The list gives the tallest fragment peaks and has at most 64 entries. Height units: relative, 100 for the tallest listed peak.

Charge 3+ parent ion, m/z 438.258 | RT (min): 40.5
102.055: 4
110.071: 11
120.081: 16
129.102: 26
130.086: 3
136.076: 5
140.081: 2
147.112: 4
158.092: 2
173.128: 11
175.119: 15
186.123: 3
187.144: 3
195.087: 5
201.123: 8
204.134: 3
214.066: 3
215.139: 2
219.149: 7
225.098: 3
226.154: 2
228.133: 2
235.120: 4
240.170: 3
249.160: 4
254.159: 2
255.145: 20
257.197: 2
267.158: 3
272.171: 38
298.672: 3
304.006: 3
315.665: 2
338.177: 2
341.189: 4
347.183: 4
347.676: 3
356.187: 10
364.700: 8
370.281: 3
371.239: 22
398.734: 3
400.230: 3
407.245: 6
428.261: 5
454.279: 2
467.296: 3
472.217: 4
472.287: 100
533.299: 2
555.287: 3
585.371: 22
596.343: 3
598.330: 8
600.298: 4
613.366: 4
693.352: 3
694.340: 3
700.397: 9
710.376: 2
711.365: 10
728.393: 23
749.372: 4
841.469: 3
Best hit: KKLNEDITVPR (0.99)
Mods: none | Formula: C57H101N17O18 | Theoretical neutral mass: 1311.7510 Da | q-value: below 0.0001 | From protein: Glycolate oxidase (glcD, A0AAI8MPB1) | Position in protein: 337-347 | Observed mass: 1311.752 Da
Peak identities:
  175.119 y1
  272.171 y2
  371.239 y3
  186.123 y3^2
  472.287 y4
  585.371 y5
  700.397 y6
  257.197 b2
  129.102 b2^2
  370.281 b3
  613.366 b5
  728.393 b6
  364.700 b6^2
  841.469 b7
  158.092 y1-NH3
  254.159 y2-H2O
  255.145 y2-NH3
  454.279 y4-H2O
  228.133 y4-NH3^2
  240.170 b2-NH3
  467.296 b4-NH3
  596.343 b5-NH3
  298.672 b5-NH3^2
  710.376 b6-H2O
  711.365 b6-NH3
  356.187 b6-NH3^2
  173.128 int(TV-CO)
  187.144 int(IT-CO)
  201.123 int(TV)
  215.139 int(IT)
  102.055 immonium E

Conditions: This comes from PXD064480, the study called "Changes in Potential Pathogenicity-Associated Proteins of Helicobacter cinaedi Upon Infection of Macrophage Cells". The sample was prepared from Helicobacter cinaedi CCUG 18818 = ATCC BAA-847. Sample details: strain: ATCC BAA-847. Enzymatic digestion was performed using trypsin. The instrument used was Q Exactive HF.